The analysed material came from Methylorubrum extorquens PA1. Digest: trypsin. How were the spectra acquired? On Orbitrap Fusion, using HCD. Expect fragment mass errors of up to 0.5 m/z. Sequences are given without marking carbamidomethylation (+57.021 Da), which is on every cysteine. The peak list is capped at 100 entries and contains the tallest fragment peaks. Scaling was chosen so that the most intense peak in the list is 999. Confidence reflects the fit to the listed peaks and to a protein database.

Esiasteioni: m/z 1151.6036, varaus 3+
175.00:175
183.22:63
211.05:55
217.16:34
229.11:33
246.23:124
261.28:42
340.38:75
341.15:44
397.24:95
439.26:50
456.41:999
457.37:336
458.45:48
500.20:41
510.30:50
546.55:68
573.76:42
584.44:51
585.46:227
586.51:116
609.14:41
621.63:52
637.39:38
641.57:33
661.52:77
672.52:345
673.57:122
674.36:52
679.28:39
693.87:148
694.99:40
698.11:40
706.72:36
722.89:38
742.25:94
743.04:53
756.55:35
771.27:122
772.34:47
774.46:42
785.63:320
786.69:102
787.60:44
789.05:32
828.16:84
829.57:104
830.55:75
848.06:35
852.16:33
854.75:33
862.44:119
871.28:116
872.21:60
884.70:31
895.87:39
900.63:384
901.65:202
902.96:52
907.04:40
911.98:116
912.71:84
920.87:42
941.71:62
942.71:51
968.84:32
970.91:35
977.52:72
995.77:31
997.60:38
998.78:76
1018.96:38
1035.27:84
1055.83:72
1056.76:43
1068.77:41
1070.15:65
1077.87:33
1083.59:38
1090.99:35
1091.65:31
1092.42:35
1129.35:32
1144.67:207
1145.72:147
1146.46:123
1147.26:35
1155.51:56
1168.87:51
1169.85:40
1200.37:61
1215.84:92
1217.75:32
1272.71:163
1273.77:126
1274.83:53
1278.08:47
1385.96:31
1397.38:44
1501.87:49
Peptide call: IFERDPAAPFPLEGLSVIDIGCGGGVLSEPLAR
Conf.: confident
Lower-ranked matches: none found
Modified residues: only the fixed ones | Chemical formula: C155H246N40O47S | Share of listed intensity explained: 54% | Cleavages seen: 20 of 32 | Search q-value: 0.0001 | Protein: Ubiquinone biosynthesis O-methyltransferase (ubiG, A0A2N9AWW0) | Location: 49-81 | Organism: Methylorubrum extorquens | Precursor neutral mass: 3451.789 Da | Stretches of unproven order: I1-F2, E3-R4, P6-A7, A8-P9, P11-G14, L15-S16, V17-D19, P30-L31, A32-R33
Marked peaks: [(246.23, "y2"), (261.28, "b2"), (456.41, "y4"), (457.37, "y4 isotope"), (546.55, "b4"), (585.46, "y5"), (586.51, "y5 isotope"), (661.52, "b5"), (672.52, "y6"), (673.57, "y6 isotope"), (771.27, "b14^2+"), (785.63, "y7"), (786.69, "y7 isotope"), (829.57, "b7"), (871.28, "b16^2+"), (884.70, "y8"), (900.63, "y18^2+ or b8"), (941.71, "y9"), (997.60, "b9"), (998.78, "y10"), (1055.83, "y11"), (1056.76, "y11 isotope"), (1144.67, "b10"), (1145.72, "b10 isotope"), (1215.84, "y12"), (1272.71, "y13"), (1273.77, "y13 isotope"), (1385.96, "y14")]